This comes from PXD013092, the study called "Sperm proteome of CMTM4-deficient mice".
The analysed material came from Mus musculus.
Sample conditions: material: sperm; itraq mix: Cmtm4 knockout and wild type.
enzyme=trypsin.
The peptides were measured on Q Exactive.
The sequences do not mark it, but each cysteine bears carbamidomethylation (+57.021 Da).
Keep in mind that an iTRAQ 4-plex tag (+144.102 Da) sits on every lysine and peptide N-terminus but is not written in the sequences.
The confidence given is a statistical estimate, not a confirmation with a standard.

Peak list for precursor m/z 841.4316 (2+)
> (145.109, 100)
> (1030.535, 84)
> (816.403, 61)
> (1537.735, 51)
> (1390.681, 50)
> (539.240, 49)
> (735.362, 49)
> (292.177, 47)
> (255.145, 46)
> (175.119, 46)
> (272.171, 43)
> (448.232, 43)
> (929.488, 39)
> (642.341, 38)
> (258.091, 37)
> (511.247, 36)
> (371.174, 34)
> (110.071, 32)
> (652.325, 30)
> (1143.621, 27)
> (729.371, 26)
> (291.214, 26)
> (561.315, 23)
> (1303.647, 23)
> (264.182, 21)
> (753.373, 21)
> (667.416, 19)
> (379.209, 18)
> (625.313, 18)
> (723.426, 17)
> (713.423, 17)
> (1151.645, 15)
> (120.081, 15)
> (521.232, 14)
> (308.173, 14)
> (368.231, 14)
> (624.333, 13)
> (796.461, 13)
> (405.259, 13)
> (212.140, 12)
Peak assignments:
- 120.081: Imm-F
- 145.109: whole tag
- 175.119: y1+
- 255.145: y2-NH3+
- 258.091: internal PC
- 264.182: a1+
- 272.171: y2+
- 292.177: b1+
- 368.231: y3-NH3+
- 371.174: internal PCL
- 379.209: b2+
- 511.247: a3+
- 521.232: b3-H2O+
- 539.240: b3+
- 624.333: a4+
- 625.313: y5-NH3+
- 642.341: y5+
- 652.325: b4+
- 729.371: y6+
- 735.362: b5-H2O+
- 753.373: b5+
- 816.403: y7+
- 929.488: y8+
- 1030.535: y9+
- 1143.621: y10+
- 1303.647: y11+
- 1390.681: y12+
Match: FSCLTISSPCLPR
Est. probability: 0.99
Close rivals: none found
Elemental formula: C70[13C]3H120N19[15N]O21S2; Theoretical neutral mass: 1680.8449 Da; Cleavages seen: 10 of 12; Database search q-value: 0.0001; Source protein: Sperm head and tail associated protein (Nsun4, C4P6S0); Protein positions: 84-96; Protein's organism: Mus musculus; Neutral mass: 1680.849 Da